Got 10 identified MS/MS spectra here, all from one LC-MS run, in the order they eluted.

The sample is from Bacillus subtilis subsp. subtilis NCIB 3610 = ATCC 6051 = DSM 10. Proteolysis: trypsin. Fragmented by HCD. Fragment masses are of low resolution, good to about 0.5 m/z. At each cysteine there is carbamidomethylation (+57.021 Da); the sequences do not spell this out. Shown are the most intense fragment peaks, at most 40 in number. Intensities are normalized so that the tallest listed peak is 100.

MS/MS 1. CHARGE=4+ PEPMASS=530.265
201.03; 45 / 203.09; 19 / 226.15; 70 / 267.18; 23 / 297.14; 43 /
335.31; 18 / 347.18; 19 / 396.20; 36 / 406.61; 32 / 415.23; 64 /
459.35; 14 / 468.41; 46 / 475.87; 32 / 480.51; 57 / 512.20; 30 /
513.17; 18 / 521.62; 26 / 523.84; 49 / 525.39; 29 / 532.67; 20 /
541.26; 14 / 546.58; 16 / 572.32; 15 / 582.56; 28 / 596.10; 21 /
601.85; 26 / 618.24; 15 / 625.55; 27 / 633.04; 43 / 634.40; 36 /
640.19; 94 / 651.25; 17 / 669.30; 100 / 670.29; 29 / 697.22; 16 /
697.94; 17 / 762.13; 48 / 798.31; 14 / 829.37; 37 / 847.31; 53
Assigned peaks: 347.18: y3, 572.32: y5, 669.30: y6, 335.31: y6²⁺, 798.31: y7, 468.41: y8²⁺, 532.67: y9²⁺, 582.56: y10²⁺, 633.04: y11²⁺, 762.13: y13²⁺, 847.31: y15²⁺, 640.19: y17³⁺, 201.03: b2, 697.22: y12²⁺ or a7, 670.29: y6+i
Candidate: AEPQAVEETVEHEPPKAEK
P(correct): 99%
Not ruled out: none found
Molecular formula: C91H144N24O34
Theoretical neutral mass: 2117.0277 Da
Cleavages seen: 11 of 18
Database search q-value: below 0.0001
Protein: Spore coat protein O (cotO, O31622)

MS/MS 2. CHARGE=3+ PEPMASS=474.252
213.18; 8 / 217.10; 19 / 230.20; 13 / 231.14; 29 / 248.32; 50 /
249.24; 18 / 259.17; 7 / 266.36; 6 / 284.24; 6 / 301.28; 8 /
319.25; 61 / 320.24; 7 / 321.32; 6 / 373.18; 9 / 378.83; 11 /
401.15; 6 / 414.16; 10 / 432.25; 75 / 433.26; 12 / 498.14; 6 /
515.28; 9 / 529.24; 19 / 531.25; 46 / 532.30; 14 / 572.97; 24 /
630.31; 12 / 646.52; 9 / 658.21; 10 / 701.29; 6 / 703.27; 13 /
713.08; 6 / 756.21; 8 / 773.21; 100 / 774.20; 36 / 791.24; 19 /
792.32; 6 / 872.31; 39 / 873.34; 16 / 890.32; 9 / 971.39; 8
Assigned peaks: 248.32: y2, 319.25: y3, 432.25: y4, 531.25: y5, 266.36: y5²⁺, 630.31: y6, 572.97: y10²⁺, 646.52: y11²⁺, 791.24: b6, 890.32: b7, 230.20: y2-H2O, 231.14: y2-NH3, 301.28: y3-H2O, 414.16: y4-H2O, 259.17: b2-H2O, 529.24: b4-H2O, 658.21: b5-H2O, 872.31: b7-H2O, 971.39: b8-H2O, 373.18: y7²⁺ or b3-H2O, 433.26: y4+i, 532.30: y5+i, 792.32: b6+i, 873.34: b7-H2O+i
Candidate: EFNREDVVIATK
P(correct): 99%
Not ruled out: none found
Molecular formula: C62H101N17O21
Theoretical neutral mass: 1419.7358 Da
Cleavages seen: 7 of 11
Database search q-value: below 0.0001
Protein: Aldo-keto reductase IolS (iolS, P46336)

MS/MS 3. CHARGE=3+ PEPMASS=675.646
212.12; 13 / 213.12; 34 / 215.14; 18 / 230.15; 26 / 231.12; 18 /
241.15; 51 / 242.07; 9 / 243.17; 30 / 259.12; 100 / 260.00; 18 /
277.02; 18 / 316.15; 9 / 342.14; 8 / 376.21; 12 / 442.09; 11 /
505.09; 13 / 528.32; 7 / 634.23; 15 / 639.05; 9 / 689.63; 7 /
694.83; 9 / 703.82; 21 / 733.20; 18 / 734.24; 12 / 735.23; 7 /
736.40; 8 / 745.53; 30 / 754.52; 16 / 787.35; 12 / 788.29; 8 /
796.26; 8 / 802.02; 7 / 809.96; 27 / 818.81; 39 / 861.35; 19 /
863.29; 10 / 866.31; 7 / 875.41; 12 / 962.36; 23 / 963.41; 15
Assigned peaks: 277.02: y2, 230.15: b2, 442.09: b4, 863.29: b7, 962.36: b8, 639.05: b11²⁺, 703.82: b12²⁺, 818.81: b14²⁺, 875.41: b15²⁺, 259.12: y2-H2O, 212.12: b2-H2O, 213.12: b2-NH3, 963.41: b8+i
Candidate: KTPDYEEVKGEETELEE
P(correct): 99%
Not ruled out: none found
Molecular formula: C86H133N19O37
Theoretical neutral mass: 2023.9110 Da
Cleavages seen: 8 of 16
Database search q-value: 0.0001
Protein: Uncharacterized protein YddJ (yddJ, P96647)

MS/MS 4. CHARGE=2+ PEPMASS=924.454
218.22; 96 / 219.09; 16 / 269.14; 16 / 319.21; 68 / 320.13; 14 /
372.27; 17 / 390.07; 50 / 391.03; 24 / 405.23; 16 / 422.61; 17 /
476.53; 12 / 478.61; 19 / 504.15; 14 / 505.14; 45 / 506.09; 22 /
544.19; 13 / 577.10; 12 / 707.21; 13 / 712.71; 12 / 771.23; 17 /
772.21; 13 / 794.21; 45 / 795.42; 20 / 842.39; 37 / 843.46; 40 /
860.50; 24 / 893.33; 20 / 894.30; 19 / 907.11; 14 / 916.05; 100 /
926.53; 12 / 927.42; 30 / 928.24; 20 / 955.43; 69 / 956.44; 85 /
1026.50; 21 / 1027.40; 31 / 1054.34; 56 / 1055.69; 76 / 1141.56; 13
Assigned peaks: 218.22: y2, 319.21: y3, 390.07: y4, 505.14: y5, 707.21: y7, 794.21: y8, 893.33: y9, 504.15: y10²⁺, 544.19: b4, 771.23: b6, 842.39: b7, 955.43: b8, 1054.34: b9, 1141.56: b10, 372.27: y4-H2O, 269.14: b2-NH3, 1026.50: a9
Candidate: EREELNAIVSSDDATAK
P(correct): 99%
Not ruled out: none found
Molecular formula: C75H126N22O32
Theoretical neutral mass: 1846.8908 Da
Cleavages seen: 10 of 16
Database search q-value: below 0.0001
Protein: Stage III sporulation protein AH (spoIIIAH, P49785)

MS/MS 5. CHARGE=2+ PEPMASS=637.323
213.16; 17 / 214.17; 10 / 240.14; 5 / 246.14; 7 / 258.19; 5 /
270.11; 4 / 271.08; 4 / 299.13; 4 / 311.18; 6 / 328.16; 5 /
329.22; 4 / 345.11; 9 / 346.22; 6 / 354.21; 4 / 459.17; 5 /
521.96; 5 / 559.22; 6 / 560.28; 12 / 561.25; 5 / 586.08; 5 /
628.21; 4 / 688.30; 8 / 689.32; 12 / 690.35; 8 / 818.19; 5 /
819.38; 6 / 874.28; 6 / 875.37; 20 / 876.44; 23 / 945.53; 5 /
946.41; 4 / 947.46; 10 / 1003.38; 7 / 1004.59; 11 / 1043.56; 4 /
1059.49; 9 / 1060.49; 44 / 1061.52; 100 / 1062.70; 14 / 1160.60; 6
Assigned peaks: 586.08: y5, 945.53: y8, 258.19: b2, 688.30: b6, 819.38: b7, 240.14: b2-H2O, 311.18: b3-H2O
Candidate: EQAVLFMNHGK
P(correct): 90%
Not ruled out: none found
Molecular formula: C56H88N16O16S
Theoretical neutral mass: 1272.6285 Da
Cleavages seen: 4 of 10
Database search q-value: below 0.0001
Protein: scyllo-inositol 2-dehydrogenase (NADP(+)) IolU (iolU, O05265)

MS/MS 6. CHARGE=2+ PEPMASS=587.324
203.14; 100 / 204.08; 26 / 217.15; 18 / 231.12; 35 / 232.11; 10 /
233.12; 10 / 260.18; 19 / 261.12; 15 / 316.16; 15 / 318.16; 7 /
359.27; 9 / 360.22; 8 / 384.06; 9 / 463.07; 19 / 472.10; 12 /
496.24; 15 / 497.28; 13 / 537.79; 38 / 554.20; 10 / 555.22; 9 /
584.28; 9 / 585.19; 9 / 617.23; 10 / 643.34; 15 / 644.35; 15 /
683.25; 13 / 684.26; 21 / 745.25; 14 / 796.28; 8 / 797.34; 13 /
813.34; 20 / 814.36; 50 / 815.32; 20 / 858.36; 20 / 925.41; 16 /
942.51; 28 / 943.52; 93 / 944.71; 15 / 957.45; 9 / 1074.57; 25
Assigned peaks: 260.18: y2, 617.23: y5, 745.25: y6, 858.36: y7, 957.45: y8, 217.15: b2, 316.16: b3
Candidate: TDVLQLEDLK
P(correct): 90%
Not ruled out: none found
Molecular formula: C51H88N12O19
Theoretical neutral mass: 1172.6289 Da
Cleavages seen: 5 of 9
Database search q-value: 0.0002
Protein: Uncharacterized protein YdcI (ydcI, O31489)

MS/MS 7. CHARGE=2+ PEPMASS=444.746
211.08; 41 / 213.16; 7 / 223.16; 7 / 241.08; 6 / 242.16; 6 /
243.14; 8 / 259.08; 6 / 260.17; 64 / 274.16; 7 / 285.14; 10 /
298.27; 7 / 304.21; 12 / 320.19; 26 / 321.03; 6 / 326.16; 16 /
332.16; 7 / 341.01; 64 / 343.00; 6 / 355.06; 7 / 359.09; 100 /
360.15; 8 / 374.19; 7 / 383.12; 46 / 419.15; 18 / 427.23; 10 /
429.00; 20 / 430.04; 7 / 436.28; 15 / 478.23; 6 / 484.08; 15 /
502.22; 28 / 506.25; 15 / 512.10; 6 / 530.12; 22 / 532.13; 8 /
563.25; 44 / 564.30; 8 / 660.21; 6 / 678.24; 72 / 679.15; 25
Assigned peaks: 260.17: y2, 359.09: y3, 506.25: y4, 563.25: y5, 678.24: y6, 211.08: b2, 326.16: b3, 383.12: b4, 530.12: b5, 243.14: y2-NH3, 660.21: y6-H2O, 512.10: b5-H2O, 355.06: a4, 360.15: y3+i, 564.30: y5+i, 679.15: y6+i
Candidate: (-17.03)-QVDGFVIK
P(correct): 99%
Not ruled out: none found
Molecular formula: C42H65N9O12
Theoretical neutral mass: 887.4753 Da
Cleavages seen: 5 of 7
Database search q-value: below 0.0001
Protein: Aconitate hydratase A (citB, P09339)

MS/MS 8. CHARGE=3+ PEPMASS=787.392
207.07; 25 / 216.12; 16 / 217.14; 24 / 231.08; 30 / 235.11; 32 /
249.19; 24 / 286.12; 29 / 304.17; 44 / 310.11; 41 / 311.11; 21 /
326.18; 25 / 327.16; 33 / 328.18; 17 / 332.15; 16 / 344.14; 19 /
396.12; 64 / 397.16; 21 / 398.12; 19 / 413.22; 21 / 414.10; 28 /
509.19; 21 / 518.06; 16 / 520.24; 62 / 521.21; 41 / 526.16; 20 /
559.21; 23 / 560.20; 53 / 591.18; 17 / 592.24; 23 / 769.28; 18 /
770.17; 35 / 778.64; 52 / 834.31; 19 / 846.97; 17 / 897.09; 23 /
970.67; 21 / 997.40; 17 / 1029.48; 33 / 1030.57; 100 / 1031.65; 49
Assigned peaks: 332.15: y3, 559.21: y5, 997.40: y9, 897.09: y16²⁺, 970.67: y17²⁺, 235.11: b2, 217.14: b2-H2O, 304.17: b3-H2O, 207.07: a2
Candidate: FSSVFTGTEFFLSDHVVQGQK
P(correct): 90%
Not ruled out: none found
Molecular formula: C109H158N26O33
Theoretical neutral mass: 2359.1485 Da
Cleavages seen: 6 of 20
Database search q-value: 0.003
Protein: Polyketide synthase PksM (pksM, P40872)

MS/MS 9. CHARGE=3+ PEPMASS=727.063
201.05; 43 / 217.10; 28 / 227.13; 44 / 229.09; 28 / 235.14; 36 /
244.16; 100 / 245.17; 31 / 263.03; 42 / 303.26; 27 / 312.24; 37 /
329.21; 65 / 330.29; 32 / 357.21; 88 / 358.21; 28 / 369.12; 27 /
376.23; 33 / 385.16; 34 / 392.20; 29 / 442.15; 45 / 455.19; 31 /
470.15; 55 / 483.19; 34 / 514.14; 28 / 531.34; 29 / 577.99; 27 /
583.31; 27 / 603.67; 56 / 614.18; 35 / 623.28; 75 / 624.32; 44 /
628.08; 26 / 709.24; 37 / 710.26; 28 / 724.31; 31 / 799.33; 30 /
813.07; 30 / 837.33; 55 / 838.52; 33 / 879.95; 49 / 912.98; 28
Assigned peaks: 623.28: y5, 312.24: y5²⁺, 724.31: y6, 837.33: y7, 603.67: y11²⁺, 799.33: y14²⁺, 244.16: b3, 357.21: b4, 470.15: b5, 583.31: b6, 577.99: b11-H2O²⁺, 358.21: b4+i, 838.52: y7+i
Candidate: GADILIFDEPTAVLTPHEIK
P(correct): 90%
Not ruled out: none found
Molecular formula: C100H159N23O31
Theoretical neutral mass: 2178.1572 Da
Cleavages seen: 8 of 19
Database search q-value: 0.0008
Protein: Guanosine import ATP-binding protein NupO (nupO, O05253)

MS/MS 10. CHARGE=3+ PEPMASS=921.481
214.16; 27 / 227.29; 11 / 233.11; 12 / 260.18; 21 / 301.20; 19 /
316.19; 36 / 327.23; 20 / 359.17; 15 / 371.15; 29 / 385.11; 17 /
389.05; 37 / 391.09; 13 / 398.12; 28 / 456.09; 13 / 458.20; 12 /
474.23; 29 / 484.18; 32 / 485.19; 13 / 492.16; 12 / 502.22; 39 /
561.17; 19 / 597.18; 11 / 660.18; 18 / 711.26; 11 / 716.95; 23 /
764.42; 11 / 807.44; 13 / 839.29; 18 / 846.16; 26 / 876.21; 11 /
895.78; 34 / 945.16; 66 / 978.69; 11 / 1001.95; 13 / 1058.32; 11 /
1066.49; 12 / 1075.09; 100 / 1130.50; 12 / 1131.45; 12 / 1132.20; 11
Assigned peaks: 260.18: y2, 359.17: y3, 458.20: y4, 807.44: y6, 876.21: y14²⁺, 716.95: y17³⁺, 1131.45: y18²⁺, 389.05: b4, 502.22: b5, 978.69: b17²⁺, 371.15: b4-H2O, 484.18: b5-H2O, 474.23: a5, 485.19: b5-H2O+i
Candidate: SVSDLIPYHYVTTDINHWYVVIK
P(correct): 90%
Not ruled out: none found
Molecular formula: C131H192N30O36
Theoretical neutral mass: 2761.4116 Da
Cleavages seen: 8 of 22
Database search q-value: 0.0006
Protein: Rap phosphatase (rapP, R9RWQ9)